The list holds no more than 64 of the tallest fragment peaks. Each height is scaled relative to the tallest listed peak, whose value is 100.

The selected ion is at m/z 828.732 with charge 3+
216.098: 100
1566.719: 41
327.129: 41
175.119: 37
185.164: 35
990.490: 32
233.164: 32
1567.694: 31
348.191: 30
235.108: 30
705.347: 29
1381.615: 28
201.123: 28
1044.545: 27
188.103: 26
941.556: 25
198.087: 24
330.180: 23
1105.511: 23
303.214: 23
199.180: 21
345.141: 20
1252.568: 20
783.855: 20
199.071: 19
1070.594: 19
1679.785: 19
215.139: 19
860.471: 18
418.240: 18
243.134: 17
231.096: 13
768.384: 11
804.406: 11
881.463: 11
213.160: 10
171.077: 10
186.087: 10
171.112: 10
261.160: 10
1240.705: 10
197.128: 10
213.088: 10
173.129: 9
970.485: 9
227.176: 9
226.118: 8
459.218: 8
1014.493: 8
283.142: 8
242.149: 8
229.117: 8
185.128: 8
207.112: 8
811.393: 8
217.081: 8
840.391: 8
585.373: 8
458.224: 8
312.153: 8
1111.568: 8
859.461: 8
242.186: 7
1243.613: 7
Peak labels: {"303.214": "y2", "418.240": "y3", "705.347": "y6", "804.406": "y7", "990.490": "y8", "1105.511": "y9", "1252.568": "y10", "1381.615": "y11", "1566.719": "y13", "783.855": "y13^2+", "1679.785": "y14", "840.391": "y14^2+", "970.485": "y16^2+", "216.098": "b2", "345.141": "b3", "458.224": "b4", "198.087": "b2-18", "199.071": "b2-17", "327.129": "b3-18", "188.103": "a2", "171.112": "internal LG", "173.129": "internal IS-28", "186.087": "internal GQ", "199.180": "internal IL-28", "201.123": "internal IS", "207.112": "internal SF-28", "213.088": "internal TE-18", "215.139": "internal EI-28", "227.176": "internal IL", "231.096": "internal TE", "233.164": "internal FI-28", "235.108": "internal SF", "243.134": "internal EI", "261.160": "internal FI", "330.180": "internal ISF-18", "348.191": "internal ISF"}
Candidates:
  NTEISFILGQEFDE(cam)VTADDRK [85%]
Matched intensity: 68%
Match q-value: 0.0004
Source protein: Fatty acid-binding protein, adipocyte (FABP4, P15090)
Position in protein: 60-80
Residues the ladder does not order: N1-T2, F6-I7, G9-Q10, T16-D18, R20-K21

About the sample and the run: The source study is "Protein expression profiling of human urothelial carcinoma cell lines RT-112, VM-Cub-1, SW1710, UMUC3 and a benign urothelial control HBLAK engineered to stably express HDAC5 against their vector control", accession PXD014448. Derived from Homo sapiens. Conditions of this sample: strain: RT-112; material: cultured cells; genotype: HDAC5 overexpression (lentiviral); health: urothelial carcinoma; medium: DMEM GlutaMAX with 10% fetal calf serum. Enzymatic digestion was performed using trypsin. Mass spectrometer: Q Exactive. Fragmentation method: HCD.